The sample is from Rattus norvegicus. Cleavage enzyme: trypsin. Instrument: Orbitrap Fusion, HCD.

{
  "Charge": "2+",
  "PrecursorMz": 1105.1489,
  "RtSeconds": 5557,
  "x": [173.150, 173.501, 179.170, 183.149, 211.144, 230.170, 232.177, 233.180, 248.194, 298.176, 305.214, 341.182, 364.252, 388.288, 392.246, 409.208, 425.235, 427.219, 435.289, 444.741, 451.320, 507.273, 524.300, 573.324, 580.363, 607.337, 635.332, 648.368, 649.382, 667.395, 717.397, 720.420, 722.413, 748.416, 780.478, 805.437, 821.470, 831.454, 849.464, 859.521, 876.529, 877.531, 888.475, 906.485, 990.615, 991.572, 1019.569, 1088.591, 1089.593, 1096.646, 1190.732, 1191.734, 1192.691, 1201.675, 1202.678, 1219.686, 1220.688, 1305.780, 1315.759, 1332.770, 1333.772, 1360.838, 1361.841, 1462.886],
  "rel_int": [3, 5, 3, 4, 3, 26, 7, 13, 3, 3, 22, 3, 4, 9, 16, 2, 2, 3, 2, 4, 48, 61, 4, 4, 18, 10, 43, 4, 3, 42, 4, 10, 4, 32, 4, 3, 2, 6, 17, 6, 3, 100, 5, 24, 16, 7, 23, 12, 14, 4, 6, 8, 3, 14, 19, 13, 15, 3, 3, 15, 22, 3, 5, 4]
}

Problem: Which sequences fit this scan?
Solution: [+304.2071]-SDQLTGLSLLPLSEK[+304.2071] (high)

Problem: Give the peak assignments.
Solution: internal LP-CO at 183.149; internal LP at 211.144; internal PLS at 298.176; tag ion at 305.214; a(1) at 364.252; b(1) at 392.246; internal PLSE at 427.219; y(1) at 451.320; b(2) at 507.273; y(2) at 580.363; a(3) at 607.337; b(3) at 635.332; y(3)-H2O at 649.382; y(3) at 667.395; a(4) at 720.420; b(4) at 748.416; y(4) at 780.478; a(5) at 821.470; b(5)-H2O at 831.454; b(5) at 849.464; y(5)-H2O at 859.521; y(5) at 877.531; b(6)-H2O at 888.475; b(6) at 906.485; y(6) at 990.615; a(7) at 991.572; b(7) at 1019.569; b(8)-H2O at 1088.591; b(8)-H2O 13C at 1089.593; p-NH3^2+ at 1096.646; y(8) at 1190.732; y(8) 13C at 1191.734; b(9)-H2O at 1201.675; b(9)-H2O 13C at 1202.678; b(9) at 1219.686; b(9) 13C at 1220.688; b(10) at 1332.770; b(10) 13C at 1333.772; y(10) at 1360.838

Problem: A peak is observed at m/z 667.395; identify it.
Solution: m/z 667.395: y(3), the last 3 residues (SEK), charge 1+.

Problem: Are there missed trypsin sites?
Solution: Zero missed sites.

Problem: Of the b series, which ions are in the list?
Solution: b1, b2, b3, b4, b5, b6, b7, b9 and b10.